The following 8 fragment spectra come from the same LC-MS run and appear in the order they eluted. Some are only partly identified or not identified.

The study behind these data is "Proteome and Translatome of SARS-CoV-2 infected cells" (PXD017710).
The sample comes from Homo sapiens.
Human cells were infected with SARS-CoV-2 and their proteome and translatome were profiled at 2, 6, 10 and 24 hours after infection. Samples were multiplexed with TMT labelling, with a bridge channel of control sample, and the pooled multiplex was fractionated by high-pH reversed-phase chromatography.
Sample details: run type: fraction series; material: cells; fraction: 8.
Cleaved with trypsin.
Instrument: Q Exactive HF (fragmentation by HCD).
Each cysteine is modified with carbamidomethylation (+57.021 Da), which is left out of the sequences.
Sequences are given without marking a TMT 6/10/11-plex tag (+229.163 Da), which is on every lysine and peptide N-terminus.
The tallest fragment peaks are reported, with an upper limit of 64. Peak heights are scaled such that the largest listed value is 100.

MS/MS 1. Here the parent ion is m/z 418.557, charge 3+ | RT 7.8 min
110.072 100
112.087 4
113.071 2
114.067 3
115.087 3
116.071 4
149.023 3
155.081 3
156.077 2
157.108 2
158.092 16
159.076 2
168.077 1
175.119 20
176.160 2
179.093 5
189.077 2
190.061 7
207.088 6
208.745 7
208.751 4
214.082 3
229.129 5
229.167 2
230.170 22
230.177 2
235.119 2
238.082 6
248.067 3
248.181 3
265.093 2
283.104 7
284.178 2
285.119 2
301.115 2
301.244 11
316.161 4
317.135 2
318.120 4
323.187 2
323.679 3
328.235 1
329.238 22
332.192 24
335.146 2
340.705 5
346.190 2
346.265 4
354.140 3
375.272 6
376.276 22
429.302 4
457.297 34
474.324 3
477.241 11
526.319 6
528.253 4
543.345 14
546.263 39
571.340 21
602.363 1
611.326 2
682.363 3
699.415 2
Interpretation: VQNHS[Dehydrated]GSSAR
Posterior probability: 85%
Monoisotopic mass: 1252.6475 Da
Bond coverage: 6 of 9
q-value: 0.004
Annotation: y1 (175.119) | y5 (477.241) | y6 (546.263) | b1 (329.238) | b2 (457.297) | b3 (571.340) | y1-H2O (157.108) | y1-NH3 (158.092) | y2-NH3 (229.129) | y3-NH3 (316.161) | y6-H2O (528.253) | b4-NH3++ (346.190) | a1 (301.244) | a2 (429.302) | a3 (543.345) | int. SA (159.076) | int. HS[Dehydrated]-CO (179.093) | int. HS[Dehydrated]-H2O (189.077) | int. HS[Dehydrated] (207.088) | int. S[Dehydrated]GS (214.082) | int. S[Dehydrated]GSS (301.115) | immonium H (110.072) | immonium R-NH3 (112.087) | intact tag (230.170)

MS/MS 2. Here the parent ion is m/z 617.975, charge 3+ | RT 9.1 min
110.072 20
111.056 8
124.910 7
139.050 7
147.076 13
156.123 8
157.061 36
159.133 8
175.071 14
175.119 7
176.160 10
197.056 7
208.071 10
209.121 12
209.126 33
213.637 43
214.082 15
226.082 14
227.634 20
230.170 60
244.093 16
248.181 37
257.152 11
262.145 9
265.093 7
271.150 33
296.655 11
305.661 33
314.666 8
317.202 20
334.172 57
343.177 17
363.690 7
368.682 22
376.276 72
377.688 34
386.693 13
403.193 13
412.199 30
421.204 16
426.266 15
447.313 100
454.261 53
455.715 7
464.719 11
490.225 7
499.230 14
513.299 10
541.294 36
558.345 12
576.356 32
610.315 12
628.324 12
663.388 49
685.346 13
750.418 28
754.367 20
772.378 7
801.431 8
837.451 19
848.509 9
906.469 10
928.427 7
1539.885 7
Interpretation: unknown

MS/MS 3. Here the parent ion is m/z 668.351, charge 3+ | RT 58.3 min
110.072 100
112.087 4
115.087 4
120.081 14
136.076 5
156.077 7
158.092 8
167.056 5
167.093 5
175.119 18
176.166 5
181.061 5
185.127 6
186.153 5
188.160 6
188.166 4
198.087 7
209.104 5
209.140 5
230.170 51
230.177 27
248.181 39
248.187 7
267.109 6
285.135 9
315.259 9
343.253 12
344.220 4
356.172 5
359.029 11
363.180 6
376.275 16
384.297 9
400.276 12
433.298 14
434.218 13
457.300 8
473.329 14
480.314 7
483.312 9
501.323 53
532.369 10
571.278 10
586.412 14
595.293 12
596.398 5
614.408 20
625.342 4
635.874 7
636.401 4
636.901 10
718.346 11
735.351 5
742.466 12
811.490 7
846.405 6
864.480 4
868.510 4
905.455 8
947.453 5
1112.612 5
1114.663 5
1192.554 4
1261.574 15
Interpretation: LGTIQS[Dehydrated]GSTTQFHAGMR
Posterior probability: 85%
Monoisotopic mass: 2002.0257 Da
Bond coverage: 14 of 16
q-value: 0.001
Annotation: y1 (175.119) | y3 (363.180) | y4 (434.218) | y5 (571.278) | y6 (718.346) | y7 (846.405) | y8 (947.453) | y11 (1192.554) | y12 (1261.574) | b1 (343.253) | b2 (400.276) | b3 (501.323) | b4 (614.408) | b5 (742.466) | b6 (811.490) | b7 (868.510) | y1-NH3 (158.092) | b3-H2O (483.312) | b4-H2O (596.398) | a1 (315.259) | a3 (473.329) | a4 (586.412) | int. QS[Dehydrated] (198.087) | int. HA (209.104) | int. FH (285.135) | int. FHA (356.172) | immonium H (110.072) | immonium R-NH3 (112.087) | immonium F (120.081) | intact tag (230.170)

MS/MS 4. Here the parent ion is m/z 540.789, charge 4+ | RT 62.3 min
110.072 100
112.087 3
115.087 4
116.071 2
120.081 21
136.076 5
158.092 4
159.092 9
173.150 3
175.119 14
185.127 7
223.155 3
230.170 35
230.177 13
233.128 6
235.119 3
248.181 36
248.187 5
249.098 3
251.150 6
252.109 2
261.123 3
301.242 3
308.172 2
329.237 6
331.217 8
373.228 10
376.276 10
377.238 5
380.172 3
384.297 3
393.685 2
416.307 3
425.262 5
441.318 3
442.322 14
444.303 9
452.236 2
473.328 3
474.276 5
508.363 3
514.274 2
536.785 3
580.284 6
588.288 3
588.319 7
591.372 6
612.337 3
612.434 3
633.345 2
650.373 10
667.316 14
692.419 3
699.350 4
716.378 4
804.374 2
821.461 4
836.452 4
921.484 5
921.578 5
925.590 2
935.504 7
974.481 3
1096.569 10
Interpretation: TLFTENHLGLHSGNFSR via the M+1 peak
Posterior probability: 99%
Monoisotopic mass: 2158.1122 Da
Bond coverage: 12 of 16
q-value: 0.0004
Annotation: y1 (175.119) | y5 (580.284) | y6 (667.316) | y7 (804.374) | y9 (974.481) | b1 (331.217) | b2 (444.303) | b3 (591.372) | b4 (692.419) | b5 (821.461) | b6 (935.504) | b7++ (536.785) | y1-NH3 (158.092) | y7-H2O++ (393.685) | a2 (416.307) | int. HL-CO (223.155) | int. HL (251.150) | int. NH (252.109) | int. HLG (308.172) | immonium H (110.072) | immonium R-NH3 (112.087) | immonium F (120.081) | intact tag (230.170)

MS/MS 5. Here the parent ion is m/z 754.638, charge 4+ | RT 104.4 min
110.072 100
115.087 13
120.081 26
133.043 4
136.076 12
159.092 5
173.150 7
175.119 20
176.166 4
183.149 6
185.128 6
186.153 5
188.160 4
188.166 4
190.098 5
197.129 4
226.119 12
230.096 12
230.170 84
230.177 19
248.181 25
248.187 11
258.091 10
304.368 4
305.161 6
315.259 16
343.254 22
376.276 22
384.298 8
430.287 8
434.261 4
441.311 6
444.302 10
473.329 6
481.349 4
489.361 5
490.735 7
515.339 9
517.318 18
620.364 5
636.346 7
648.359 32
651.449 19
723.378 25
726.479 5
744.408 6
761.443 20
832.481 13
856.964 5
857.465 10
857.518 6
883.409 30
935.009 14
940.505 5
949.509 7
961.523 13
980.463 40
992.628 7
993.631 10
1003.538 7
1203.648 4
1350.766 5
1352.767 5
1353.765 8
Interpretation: LSSMLAELEQRPQPSHPCSNSIFR via the M+2 peak
Posterior probability: 99%
Monoisotopic mass: 3012.5113 Da
Bond coverage: 15 of 23
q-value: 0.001
Annotation: y1 (175.119) | y5 (636.346) | y6 (723.378) | y7 (883.409) | y8 (980.463) | y8++ (490.735) | b1 (343.254) | b2 (430.287) | b3 (517.318) | b4 (648.359) | b5 (761.443) | b6 (832.481) | b7 (961.523) | b9 (1203.648) | b11++ (744.408) | b13++ (856.964) | y2-NH3 (305.161) | a1 (315.259) | a4 (620.364) | int. LA (185.128) | int. PQ (226.119) | int. PC-CO (230.096) | int. PC (258.091) | immonium H (110.072) | immonium F (120.081) | immonium C(cam) (133.043) | intact tag (230.170) | b13++ isotope (857.465)

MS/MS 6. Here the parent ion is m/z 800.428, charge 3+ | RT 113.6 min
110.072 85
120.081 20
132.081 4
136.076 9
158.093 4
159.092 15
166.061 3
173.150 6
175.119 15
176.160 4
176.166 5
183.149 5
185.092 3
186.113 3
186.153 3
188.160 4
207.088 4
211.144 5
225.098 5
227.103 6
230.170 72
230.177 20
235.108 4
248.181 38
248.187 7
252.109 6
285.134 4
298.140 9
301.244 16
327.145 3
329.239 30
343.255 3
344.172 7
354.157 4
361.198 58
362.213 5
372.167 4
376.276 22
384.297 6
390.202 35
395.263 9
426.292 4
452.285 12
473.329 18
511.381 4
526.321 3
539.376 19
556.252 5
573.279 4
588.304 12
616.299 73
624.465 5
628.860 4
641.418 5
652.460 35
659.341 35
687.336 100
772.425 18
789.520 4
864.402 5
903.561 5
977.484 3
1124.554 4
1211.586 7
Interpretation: VPLLHNFHSFLYQPDWR via the M+1 peak
Posterior probability: 99%
Monoisotopic mass: 2397.2585 Da
Bond coverage: 13 of 16
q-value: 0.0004
Annotation: y1 (175.119) | y2 (361.198) | y4 (573.279) | y6 (864.402) | y7 (977.484) | y8 (1124.554) | y9 (1211.586) | b1 (329.239) | b2 (426.292) | b3 (539.376) | b4 (652.460) | b5 (789.520) | b5++ (395.263) | b6 (903.561) | b6++ (452.285) | y1-NH3 (158.093) | y2-NH3 (344.172) | y4-NH3 (556.252) | b9-H2O++ (628.860) | a1 (301.244) | a3 (511.381) | a4 (624.465) | int. PL-CO (183.149) | int. HS-H2O (207.088) | int. PL (211.144) | int. HS (225.098) | int. SF (235.108) | int. HN (252.109) | int. FH (285.134) | int. FHS-H2O (354.157) | int. FHS (372.167) | immonium H (110.072) | immonium F (120.081) | immonium Y (136.076) | immonium W (159.092) | intact tag (230.170)

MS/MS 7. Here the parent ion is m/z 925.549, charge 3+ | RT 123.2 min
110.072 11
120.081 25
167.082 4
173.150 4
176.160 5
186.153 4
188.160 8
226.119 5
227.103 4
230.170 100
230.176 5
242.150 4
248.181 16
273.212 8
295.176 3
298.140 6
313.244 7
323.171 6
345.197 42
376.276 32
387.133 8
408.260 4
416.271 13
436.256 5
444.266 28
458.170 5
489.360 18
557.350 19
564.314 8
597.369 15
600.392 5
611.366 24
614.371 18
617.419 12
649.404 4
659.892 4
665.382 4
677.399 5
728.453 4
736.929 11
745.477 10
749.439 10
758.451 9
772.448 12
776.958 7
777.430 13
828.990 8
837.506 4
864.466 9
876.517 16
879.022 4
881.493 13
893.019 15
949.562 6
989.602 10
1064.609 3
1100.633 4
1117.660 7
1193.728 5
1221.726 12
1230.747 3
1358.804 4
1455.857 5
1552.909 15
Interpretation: DVLGYSKPPGALQLMQQLK via the M+1 peak
Posterior probability: 99%
Monoisotopic mass: 2772.6180 Da
Bond coverage: 18 of 18
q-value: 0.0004
Annotation: y1 (376.276) | y2 (489.360) | y3 (617.419) | y4 (745.477) | y5 (876.517) | y6 (989.602) | y7 (1117.660) | y8 (1230.747) | y10 (1358.804) | y11 (1455.857) | y12 (1552.909) | y12++ (776.958) | b1 (345.197) | b2 (444.266) | b3 (557.350) | b4 (614.371) | b5 (777.430) | b6 (864.466) | b7 (1221.726) | b7++ (611.366) | b8++ (659.892) | b10++ (736.929) | b11++ (772.448) | b12++ (828.990) | b13++ (893.019) | b14++ (949.562) | y3-NH3 (600.392) | y4-NH3 (728.453) | y7-NH3 (1100.633) | a2 (416.271) | a5 (749.439) | a7 (1193.728) | int. PGA (226.119) | int. LQ (242.150) | int. PPGA (323.171) | int. PPGAL (436.256) | int. PPGALQ (564.314) | int. GYSK (665.382) | intact tag (230.170)

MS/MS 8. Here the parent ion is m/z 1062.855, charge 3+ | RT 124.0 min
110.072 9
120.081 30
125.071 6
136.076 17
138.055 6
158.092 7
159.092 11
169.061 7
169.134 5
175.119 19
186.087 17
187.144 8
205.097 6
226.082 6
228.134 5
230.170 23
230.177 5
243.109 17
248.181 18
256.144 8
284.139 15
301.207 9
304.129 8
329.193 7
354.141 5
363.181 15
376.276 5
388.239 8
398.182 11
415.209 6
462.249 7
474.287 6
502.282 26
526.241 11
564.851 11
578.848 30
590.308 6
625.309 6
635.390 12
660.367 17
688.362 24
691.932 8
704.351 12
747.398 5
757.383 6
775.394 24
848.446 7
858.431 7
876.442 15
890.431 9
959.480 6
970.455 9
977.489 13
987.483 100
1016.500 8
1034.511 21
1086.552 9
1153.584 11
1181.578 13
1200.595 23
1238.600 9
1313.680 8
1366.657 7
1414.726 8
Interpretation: ASNWSTTGFGQGQGYTINVPWNQVGMR via the M+1 peak
Posterior probability: 99%
Monoisotopic mass: 3184.5352 Da
Bond coverage: 22 of 26
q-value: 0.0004
Annotation: y1 (175.119) | y3 (363.181) | y4 (462.249) | y5 (590.308) | y6 (704.351) | y7 (890.431) | y8 (987.483) | y9 (1086.552) | y10 (1200.595) | y11 (1313.680) | y12 (1414.726) | b1 (301.207) | b2 (388.239) | b3 (502.282) | b4 (688.362) | b5 (775.394) | b6 (876.442) | b7 (977.489) | b8 (1034.511) | b9 (1181.578) | b10 (1238.600) | b11 (1366.657) | y1-NH3 (158.092) | y8-NH3 (970.455) | b5-H2O (757.383) | b6-H2O (858.431) | b7-H2O (959.480) | b8-H2O (1016.500) | a3 (474.287) | a4 (660.367) | a5 (747.398) | a6 (848.446) | a9 (1153.584) | int. GQ (186.087) | int. GF (205.097) | int. IN (228.134) | int. NQ (243.109) | int. PW-CO (256.144) | int. PW (284.139) | int. PWN (398.182) | int. PWNQ (526.241) | int. PWNQV (625.309) | immonium F (120.081) | immonium Y (136.076) | immonium W (159.092) | intact tag (230.170)